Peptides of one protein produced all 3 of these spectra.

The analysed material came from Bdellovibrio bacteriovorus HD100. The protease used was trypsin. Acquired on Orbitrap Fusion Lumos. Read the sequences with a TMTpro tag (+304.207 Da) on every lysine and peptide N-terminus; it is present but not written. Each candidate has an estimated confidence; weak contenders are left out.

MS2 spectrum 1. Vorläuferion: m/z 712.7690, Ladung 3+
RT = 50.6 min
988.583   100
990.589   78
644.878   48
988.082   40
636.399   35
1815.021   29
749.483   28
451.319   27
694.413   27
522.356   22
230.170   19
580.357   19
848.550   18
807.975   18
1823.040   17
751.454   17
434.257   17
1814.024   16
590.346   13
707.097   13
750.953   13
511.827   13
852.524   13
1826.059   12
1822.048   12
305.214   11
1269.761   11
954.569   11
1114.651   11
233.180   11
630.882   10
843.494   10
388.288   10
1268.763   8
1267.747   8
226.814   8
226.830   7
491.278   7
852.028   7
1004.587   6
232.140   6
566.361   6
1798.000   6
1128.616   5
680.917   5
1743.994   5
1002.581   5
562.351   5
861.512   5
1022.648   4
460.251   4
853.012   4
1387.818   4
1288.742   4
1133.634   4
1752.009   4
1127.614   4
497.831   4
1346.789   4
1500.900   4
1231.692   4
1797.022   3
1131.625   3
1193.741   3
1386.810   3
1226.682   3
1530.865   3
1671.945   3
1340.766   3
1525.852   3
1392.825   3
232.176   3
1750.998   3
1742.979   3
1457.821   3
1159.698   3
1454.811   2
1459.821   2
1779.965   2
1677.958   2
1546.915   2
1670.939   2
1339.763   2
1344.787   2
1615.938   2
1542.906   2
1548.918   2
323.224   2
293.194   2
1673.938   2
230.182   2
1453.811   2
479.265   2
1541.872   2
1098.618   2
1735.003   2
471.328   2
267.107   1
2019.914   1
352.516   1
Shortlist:
1) EGVKHEVLNAK [very strong]
Ions assigned: 305.214 -> tag ion; 434.257 -> b1; 451.319 -> y1; 491.278 -> b2; 511.827 -> b4^2; 522.356 -> y2; 562.351 -> a3; 580.357 -> b5^2; 590.346 -> b3; 636.399 -> y3; 644.878 -> b6^2; 694.413 -> b7^2; 707.097 -> prec-NH3^3; 749.483 -> y4; 750.953 -> b8^2; 751.454 -> b8^2+i; 807.975 -> b9^2; 843.494 -> b10^2; 848.550 -> y5; 852.028 -> y10^2; 852.524 -> y10^2+i; 1022.648 -> b4; 1114.651 -> y7; 1159.698 -> b5; 1288.742 -> b6; 1387.818 -> b7; 1500.900 -> b8

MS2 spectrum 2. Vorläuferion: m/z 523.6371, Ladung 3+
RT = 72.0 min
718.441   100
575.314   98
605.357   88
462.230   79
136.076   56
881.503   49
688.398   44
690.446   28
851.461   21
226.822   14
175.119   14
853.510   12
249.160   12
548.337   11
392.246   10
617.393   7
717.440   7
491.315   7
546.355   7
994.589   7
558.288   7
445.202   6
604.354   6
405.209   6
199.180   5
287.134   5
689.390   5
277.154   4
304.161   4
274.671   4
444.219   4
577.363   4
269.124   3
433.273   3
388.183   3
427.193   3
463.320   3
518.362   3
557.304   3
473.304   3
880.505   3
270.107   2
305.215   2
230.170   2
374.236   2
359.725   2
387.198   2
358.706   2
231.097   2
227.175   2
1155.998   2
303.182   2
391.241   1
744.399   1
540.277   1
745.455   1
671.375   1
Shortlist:
1) SVGGLYIIGTER [very strong]
Ions assigned: 136.076 -> immonium Y; 175.119 -> y1; 199.180 -> int(II-CO); 227.175 -> int(II); 231.097 -> int(TE); 249.160 -> int(LY-CO); 277.154 -> int(LY); 287.134 -> y2-NH3; 304.161 -> y2; 305.215 -> tag ion; 387.198 -> y3-H2O; 388.183 -> y3-NH3; 392.246 -> b1; 405.209 -> y3; 444.219 -> y4-H2O; 445.202 -> y4-NH3; 462.230 -> y4; 463.320 -> a2; 473.304 -> b2-H2O; 491.315 -> b2; 548.337 -> b3; 557.304 -> y5-H2O; 558.288 -> y5-NH3; 575.314 -> y5; 577.363 -> a4; 605.357 -> b4; 671.375 -> y6-NH3; 688.398 -> y6; 690.446 -> a5; 718.441 -> b5; 851.461 -> y7; 853.510 -> a6; 881.503 -> b6; 994.589 -> b7

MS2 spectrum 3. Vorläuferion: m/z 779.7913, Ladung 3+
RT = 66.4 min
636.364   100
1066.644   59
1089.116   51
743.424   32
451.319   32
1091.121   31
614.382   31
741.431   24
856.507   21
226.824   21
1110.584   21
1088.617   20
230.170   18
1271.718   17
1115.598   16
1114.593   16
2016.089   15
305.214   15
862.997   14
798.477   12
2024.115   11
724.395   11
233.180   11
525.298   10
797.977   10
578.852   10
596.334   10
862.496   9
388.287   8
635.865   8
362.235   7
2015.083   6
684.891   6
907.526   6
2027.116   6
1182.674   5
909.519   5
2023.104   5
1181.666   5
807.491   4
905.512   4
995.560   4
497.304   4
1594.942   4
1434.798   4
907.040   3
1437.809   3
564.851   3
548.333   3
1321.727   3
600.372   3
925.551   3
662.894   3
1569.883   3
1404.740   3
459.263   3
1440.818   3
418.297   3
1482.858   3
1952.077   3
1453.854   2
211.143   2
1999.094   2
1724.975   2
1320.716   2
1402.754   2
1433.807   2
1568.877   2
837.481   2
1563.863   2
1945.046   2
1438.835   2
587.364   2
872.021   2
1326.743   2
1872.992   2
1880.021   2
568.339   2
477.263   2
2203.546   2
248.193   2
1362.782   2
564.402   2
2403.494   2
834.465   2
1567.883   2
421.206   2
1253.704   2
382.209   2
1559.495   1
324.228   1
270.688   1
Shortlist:
1) GYAQKDPLIEYK [very strong]
Ions assigned: 211.143 -> int(PL); 305.214 -> tag ion; 324.228 -> int(PLI); 362.235 -> b1; 451.319 -> y1; 497.304 -> a2; 525.298 -> b2; 548.333 -> int(KD); 568.339 -> a3; 578.852 -> b5^2; 596.334 -> b3; 614.382 -> y2; 636.364 -> b6^2; 684.891 -> b7^2; 724.395 -> b4; 741.431 -> b8^2; 743.424 -> y3; 797.977 -> b9^2; 798.477 -> y8-H2O^2; 807.491 -> y8^2; 856.507 -> y4; 862.496 -> b10^2; 862.997 -> b10^2+i; 907.040 -> y10^2; 1066.644 -> y6; 1181.666 -> y7; 1182.674 -> y7+i; 1253.704 -> b6-H2O; 1271.718 -> b6; 1594.942 -> b9

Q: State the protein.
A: Protein translocase subunit SecA (secA, Q6MR29).

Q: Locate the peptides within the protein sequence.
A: EGVKHEVLNAK (454-464), SVGGLYIIGTER (537-548), GYAQKDPLIEYK (774-785).

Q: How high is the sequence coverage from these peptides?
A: covered=35; length=889 residues; coverage=4%